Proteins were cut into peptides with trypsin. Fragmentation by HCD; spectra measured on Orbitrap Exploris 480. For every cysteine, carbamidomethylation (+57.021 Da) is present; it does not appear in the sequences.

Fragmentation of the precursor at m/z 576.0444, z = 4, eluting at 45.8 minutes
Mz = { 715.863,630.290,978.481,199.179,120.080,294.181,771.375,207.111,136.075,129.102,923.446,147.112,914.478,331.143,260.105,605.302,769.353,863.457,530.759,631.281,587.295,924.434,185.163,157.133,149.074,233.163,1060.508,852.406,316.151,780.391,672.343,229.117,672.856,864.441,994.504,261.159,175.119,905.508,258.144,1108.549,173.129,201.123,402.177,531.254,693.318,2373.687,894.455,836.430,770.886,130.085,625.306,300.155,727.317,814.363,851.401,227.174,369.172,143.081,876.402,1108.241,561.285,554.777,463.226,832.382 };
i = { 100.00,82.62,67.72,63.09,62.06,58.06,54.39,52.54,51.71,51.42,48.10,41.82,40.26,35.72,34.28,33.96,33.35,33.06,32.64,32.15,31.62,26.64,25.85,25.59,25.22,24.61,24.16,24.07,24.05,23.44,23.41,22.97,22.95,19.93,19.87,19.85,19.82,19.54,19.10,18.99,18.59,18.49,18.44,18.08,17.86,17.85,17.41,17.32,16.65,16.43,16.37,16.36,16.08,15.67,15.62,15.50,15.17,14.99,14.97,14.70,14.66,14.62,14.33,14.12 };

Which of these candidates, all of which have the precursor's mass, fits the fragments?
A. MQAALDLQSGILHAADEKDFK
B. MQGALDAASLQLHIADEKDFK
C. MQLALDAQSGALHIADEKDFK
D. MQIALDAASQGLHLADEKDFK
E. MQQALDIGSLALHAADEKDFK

Candidate A, MQAALDLQSGILHAADEKDFK. The number of matched b and y ions is 14 for A, 5 for B, 6 for C, 5 for D and 8 for E.

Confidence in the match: very high
Fragment assignments:
715.863,y13++
630.290,b6+
120.080,immonium F
294.181,y2+
771.375,y14-NH3++
129.102,y1-H2O+
923.446,y8+
147.112,y1+
331.143,b3+
260.105,b2+
530.759,y9++
587.295,y10++
1060.508,y9+
852.406,y7+
672.343,y12++
258.144,internal SGI
402.177,b4+
836.430,y15++
770.886,y14-H2O++
130.085,y1-NH3+
300.155,internal ALD